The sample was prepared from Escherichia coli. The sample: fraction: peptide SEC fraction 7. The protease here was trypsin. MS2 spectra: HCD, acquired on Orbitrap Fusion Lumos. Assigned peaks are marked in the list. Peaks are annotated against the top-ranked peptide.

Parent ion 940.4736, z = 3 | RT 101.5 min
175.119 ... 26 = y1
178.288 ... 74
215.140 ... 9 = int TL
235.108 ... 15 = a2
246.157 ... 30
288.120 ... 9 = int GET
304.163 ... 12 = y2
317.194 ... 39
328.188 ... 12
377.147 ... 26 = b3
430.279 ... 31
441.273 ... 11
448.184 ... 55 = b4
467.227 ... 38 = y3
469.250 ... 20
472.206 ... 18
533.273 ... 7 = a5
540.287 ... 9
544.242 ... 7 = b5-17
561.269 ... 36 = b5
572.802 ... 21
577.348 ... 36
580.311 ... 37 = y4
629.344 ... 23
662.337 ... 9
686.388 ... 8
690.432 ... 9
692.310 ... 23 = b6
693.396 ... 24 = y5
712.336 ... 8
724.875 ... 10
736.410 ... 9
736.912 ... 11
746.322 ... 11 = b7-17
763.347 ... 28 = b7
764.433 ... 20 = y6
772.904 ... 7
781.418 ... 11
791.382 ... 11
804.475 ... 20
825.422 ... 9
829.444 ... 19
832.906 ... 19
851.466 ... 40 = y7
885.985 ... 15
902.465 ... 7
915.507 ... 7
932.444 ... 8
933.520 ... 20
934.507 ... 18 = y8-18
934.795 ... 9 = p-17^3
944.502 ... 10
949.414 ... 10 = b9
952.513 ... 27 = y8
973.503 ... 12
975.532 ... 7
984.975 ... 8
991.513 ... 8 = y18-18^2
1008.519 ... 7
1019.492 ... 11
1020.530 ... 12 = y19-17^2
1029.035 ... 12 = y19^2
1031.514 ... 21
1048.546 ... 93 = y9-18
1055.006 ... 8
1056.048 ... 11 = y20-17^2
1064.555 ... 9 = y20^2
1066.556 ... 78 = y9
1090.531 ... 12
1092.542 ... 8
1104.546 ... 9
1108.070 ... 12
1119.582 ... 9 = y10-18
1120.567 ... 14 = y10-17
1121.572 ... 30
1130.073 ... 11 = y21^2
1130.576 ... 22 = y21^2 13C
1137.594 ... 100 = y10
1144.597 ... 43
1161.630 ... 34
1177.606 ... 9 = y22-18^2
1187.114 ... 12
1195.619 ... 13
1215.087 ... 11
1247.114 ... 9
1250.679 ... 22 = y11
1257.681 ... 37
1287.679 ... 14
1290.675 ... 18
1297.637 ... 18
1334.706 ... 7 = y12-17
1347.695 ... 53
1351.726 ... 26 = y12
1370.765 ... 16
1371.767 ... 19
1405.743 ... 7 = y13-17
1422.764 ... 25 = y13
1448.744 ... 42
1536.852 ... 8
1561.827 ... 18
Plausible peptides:
- DFNALMAGETSFLATLANTSALLYER [firm]
Calculated monoisotopic mass: 2818.3847 Da; Explained intensity: 47%; Bonds covered: 19 of 25; Source protein: Free methionine-R-sulfoxide reductase (msrC, P76270); Protein's organism: Escherichia coli; Order not shown by the fragments: D1-N3, G8-E9, T10-L13
Looks chimeric with: LKDM(ox)ALEDVLIITGELDENLFLAAR, charge 3, m/z 940.17; its peaks: 246.157 -> y2, 317.194 -> y3, 430.279 -> y4, 577.348 -> y5, 690.432 -> y6, 804.475 -> y7, 932.444 -> b8, 933.520 -> y8, 1031.514 -> b9, 1144.597 -> b10, 1161.630 -> y10, 1257.681 -> b11, 1290.675 -> y11, 1347.695 -> y12, 1370.765 -> b12, 1448.744 -> y13, 1561.827 -> y14